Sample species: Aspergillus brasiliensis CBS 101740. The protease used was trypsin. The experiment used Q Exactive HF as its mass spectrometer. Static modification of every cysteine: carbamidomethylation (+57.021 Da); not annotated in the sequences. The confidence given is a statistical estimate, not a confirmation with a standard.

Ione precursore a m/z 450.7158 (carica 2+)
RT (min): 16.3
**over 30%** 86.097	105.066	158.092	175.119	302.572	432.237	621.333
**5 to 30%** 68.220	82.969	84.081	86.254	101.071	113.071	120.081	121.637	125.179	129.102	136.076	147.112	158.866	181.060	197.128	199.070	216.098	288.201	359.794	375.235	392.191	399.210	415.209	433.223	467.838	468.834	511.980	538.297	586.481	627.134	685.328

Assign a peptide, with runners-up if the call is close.
1) SQM(+15.99)YSLR (99%)

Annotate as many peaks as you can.
imm. L/I = 86.10 | imm. Q = 101.07 | imm. Y = 136.08 | y1-NH3 = 158.09 | y1 = 175.12 | b2-NH3 = 199.07 | b2 = 216.10 | y2 = 288.20 | y3 = 375.24 | y4 = 538.30 | y5-CH4SO = 621.33 | y5 = 685.33

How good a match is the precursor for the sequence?
The theoretical m/z is 450.7158, which gives an error of -0.1 ppm.

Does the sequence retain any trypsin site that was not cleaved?
The peptide contains none.

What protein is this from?
Eisosome protein 1 (ASPBRDRAFT_45014, A0A1L9UGF9), residues 340 to 346.

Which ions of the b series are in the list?
b2.